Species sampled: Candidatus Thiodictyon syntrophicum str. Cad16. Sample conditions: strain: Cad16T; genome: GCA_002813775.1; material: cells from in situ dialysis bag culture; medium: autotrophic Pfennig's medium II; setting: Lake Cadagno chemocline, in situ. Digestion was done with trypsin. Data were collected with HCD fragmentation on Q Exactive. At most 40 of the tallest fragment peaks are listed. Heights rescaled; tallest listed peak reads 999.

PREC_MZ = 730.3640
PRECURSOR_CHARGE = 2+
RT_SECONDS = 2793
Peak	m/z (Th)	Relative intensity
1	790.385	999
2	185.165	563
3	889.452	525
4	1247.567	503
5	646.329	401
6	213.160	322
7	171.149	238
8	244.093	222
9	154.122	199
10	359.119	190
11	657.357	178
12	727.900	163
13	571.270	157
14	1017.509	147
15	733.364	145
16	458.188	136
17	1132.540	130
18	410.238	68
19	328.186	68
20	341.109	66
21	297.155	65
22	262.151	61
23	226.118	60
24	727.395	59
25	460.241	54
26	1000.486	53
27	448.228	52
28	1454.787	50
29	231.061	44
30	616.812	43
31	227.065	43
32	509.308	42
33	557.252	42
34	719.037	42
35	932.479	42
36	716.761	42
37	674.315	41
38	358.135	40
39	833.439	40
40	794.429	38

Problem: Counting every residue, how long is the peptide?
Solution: Its length is 13 residues.

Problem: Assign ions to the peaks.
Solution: a2 (185.165), b2 (213.160), int(DD) (231.061), int(DQ) (244.093), y2 (262.151), b3 (328.186), int(DDQ) (359.119), y3 (448.228), int(VDDQ) (458.188), b5 (571.270), y5 (646.329), y6 (733.364), y7 (790.385), y8 (889.452), y9-NH3 (1000.486), y9 (1017.509), y10 (1132.540), y11 (1247.567)

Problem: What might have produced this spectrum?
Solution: IVDDQVGSPTWSR (prob. 99%)

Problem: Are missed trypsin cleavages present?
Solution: No.

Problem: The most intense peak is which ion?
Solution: Peak at m/z 790.385, assigned y7: the last 7 residues (GSPTWSR), charge 1+.